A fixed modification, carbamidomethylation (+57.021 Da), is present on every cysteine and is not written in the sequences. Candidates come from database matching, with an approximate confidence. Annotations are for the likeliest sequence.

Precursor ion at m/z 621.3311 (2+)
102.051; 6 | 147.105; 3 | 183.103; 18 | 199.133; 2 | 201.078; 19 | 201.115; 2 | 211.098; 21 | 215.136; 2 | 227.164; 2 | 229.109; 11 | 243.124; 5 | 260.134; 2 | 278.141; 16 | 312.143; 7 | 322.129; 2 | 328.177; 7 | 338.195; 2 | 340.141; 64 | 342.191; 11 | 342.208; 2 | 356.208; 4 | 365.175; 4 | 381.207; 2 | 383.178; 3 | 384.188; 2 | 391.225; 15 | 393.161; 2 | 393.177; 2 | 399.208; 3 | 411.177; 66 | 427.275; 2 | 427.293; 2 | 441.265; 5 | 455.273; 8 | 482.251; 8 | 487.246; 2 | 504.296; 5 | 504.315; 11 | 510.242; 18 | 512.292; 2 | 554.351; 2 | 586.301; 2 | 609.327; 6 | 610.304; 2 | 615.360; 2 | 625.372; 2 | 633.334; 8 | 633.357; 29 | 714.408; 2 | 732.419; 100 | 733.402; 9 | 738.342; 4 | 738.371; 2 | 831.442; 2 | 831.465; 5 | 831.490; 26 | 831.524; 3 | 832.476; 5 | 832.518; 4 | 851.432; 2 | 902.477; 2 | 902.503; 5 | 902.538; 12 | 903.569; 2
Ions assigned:
* 504.315 = y4
* 633.357 = y5 +E
* 732.419 = y6 +V
* 831.490 = y7 +V
* 902.538 = y8 +A
* 340.141 = b3 +(pyro)-QVE
* 411.177 = b4 +A
* 510.242 = b5 +V
* 609.327 = b6 +V
* 738.371 = b7 +E
* 851.432 = b8 +I
* 615.360 = y5-H2O
* 714.408 = y6-H2O
* 393.177 = b4-H2O
* 441.265 = int. VVEI
Call: (pyro)-QVEAVVEILMK
Conf.: 99%
Runners-up: none
Molecular formula: C56H96N12O17S | Calculated monoisotopic mass: 1240.6737 Da | Intensity explained: 57% | Cleavages seen: 6 of 10 | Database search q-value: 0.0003 | Protein: Aconitate hydratase B (acnB, Q9ZL64) | Protein positions: 29-39 | Taxon: Helicobacter pylori | Neutral mass: 1240.648 Da | Residues the ladder does not order: Q1-E3, L9-K11

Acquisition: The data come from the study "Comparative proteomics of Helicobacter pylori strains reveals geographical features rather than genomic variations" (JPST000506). The study profiles the whole proteomes of 7 Helicobacter pylori strains by LC-MS/MS. It searches the data against a non-redundant tryptic peptide database built from 52 sequenced H. pylori genomes, so that strains without a sequenced genome can also be analysed. Strains are clustered by proteome profile and compared with genome-based clustering, and phosphorylation sites are identified. The sample: organism: Helicobacter pylori. The proteins had been digested by trypsin.